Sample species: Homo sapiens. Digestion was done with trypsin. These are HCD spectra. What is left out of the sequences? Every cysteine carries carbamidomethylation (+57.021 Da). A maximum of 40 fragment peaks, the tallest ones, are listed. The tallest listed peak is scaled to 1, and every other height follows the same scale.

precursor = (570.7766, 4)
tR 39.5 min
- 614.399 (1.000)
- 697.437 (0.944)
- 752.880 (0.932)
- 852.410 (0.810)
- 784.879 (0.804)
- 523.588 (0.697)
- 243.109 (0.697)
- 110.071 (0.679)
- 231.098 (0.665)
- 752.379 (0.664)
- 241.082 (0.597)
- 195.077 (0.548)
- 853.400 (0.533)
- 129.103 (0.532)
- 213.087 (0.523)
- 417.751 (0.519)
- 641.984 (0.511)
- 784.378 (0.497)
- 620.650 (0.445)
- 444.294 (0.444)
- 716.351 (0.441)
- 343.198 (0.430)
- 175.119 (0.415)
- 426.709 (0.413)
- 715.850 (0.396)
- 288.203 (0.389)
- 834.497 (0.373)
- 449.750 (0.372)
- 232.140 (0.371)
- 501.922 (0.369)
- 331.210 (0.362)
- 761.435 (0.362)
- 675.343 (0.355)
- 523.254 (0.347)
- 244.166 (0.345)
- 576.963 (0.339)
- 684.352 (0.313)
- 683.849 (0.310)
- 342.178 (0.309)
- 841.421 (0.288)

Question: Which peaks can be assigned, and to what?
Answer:
mz,ion
110.071,H immonium
175.119,y(1)
231.098,a(2)
232.140,y(2)
241.082,b(2)-H2O
331.210,y(3)
342.178,VNQ internal
417.751,y(8)-CH4SO^2
444.294,y(4)
449.750,y(8)^2
523.254,y(13)^3
614.399,y(6)
683.849,y(12)-CH4SO^2
684.352,y(12)-CH4SO^2+i
697.437,y(7)-CH4SO
715.850,y(12)^2
716.351,y(12)^2+i
752.379,y(13)-CH4SO^2
752.880,y(13)-CH4SO^2+i
761.435,y(7)
784.378,y(13)^2
784.879,y(13)^2+i
834.497,y(8)-CH4SO

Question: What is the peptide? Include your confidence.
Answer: EEVNQIHEDCKHM(ox)GLLVGR (0.99)

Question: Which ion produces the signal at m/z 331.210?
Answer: m/z 331.210 is identified as y(3), representing the last 3 residues (VGR), charge 1+.